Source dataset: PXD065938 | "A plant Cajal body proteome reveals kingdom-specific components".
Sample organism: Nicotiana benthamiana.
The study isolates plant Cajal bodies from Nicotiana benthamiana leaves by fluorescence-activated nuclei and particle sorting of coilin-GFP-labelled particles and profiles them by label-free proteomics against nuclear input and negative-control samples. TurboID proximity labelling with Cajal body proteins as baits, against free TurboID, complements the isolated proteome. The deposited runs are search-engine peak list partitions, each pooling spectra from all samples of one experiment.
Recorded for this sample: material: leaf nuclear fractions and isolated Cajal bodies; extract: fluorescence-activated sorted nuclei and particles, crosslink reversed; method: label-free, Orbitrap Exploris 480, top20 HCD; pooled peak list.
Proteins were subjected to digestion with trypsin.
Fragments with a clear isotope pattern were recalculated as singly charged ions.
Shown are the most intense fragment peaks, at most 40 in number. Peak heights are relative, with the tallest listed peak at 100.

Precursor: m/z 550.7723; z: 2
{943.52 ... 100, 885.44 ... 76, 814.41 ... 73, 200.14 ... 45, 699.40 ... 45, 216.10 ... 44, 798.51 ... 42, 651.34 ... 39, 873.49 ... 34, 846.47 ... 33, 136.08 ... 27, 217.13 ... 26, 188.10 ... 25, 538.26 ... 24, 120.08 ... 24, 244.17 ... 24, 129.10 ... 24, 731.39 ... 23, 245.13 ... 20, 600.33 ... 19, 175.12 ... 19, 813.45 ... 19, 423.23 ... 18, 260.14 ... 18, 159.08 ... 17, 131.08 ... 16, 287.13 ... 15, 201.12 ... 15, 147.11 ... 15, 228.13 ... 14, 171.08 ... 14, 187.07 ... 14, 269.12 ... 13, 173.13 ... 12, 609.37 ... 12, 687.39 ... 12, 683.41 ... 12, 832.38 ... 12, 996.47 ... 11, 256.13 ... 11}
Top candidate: NTAYIDFTR
Posterior probability: 0.99
Close rivals: none close
Mass error: +0.2 ppm
Matched intensity: 38%
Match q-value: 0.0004
Neutral mass: 1099.530 Da
Fragment ions: 175.12 y1 +R, 423.23 y3 +FT, 538.26 y4 +D, 651.34 y5 +I, 814.41 y6 +Y, 885.44 y7 +A, 216.10 b2 +NT, 287.13 b3 +A, 269.12 b3-18, 188.10 a2, 120.08 imm. F, 136.08 imm. Y